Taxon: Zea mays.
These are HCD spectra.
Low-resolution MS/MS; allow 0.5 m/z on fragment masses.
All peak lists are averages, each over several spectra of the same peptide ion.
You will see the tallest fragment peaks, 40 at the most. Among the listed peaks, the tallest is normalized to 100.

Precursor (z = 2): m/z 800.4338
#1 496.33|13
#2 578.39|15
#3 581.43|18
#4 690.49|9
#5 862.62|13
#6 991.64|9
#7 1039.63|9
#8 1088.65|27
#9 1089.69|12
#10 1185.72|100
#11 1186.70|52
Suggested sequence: MGIIPPETALPWFK
Estimated confidence: fairly high
Modifications: none
Calculated mass: 1598.8531 Da
Explained intensity: 92%
Bond coverage: 5 of 13
Peak labels: 496.33 (y8^2) | 581.43 (a6) | 690.49 (y5) | 862.62 (y7) | 991.64 (y8) | 1088.65 (y9) | 1089.69 (y9 13C) | 1185.72 (y10) | 1186.70 (y10 13C)